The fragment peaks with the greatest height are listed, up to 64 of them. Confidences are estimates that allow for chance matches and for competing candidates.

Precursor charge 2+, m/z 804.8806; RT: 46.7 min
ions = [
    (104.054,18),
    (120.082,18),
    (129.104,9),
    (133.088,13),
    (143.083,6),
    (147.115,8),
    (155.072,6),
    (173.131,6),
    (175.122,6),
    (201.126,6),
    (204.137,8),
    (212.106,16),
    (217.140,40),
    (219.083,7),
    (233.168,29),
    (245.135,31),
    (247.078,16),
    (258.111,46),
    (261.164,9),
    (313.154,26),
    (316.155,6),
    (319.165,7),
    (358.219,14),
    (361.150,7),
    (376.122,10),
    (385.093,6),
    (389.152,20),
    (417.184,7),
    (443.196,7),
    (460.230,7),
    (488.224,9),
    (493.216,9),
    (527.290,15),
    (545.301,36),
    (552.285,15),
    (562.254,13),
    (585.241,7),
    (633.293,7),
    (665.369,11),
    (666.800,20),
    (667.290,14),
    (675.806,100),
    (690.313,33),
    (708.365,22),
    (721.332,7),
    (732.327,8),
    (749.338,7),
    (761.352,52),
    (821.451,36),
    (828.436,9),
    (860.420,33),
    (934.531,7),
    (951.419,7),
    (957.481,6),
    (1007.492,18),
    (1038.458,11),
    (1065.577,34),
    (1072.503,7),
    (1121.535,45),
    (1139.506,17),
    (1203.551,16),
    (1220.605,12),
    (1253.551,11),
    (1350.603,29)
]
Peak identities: y(8) (761.352) | b(3) (258.111) | y(11) (1121.535) | y(9) (860.420) | y(7) (690.313) | b(4) (389.152) | y(10) (1007.492) | immonium F (120.082) | immonium M (104.054) | y(5) (562.254) | y(12) (1220.605) | b(5) (488.224) | y(1)-H2O (129.104) | y(1) (147.115) | y(2) (204.137) | int ADMV (417.184) | y(6) (633.293) | b(7) (749.338) | y(3) (319.165) | a(5) (460.230) | b(6)-NH3 (585.241) | b(2) (143.083)
Proposed sequence: AADMVNFVAGANEDGK
Estimated probability: 99%
Modifications: none | Calculated mass: 1607.7250 Da | Intensity explained: 35% | Backbone bonds with an ion: 13 of 15 | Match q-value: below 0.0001 | Source protein: Proline--tRNA ligase (proS, A0AB35G0Z0) | Protein positions: 350-365 | Protein's organism: Leuconostoc gelidum | Residues whose order the peaks leave open: N12-E13

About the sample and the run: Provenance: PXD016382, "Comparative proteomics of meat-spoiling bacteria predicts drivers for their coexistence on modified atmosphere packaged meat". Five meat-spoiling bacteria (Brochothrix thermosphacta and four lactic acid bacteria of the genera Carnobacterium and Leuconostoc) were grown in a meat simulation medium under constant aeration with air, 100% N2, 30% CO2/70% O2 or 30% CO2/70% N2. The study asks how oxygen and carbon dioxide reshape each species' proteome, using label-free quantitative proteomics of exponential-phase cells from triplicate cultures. Digestion: trypsin. How were the spectra acquired? On Q Exactive HF-X, using HCD.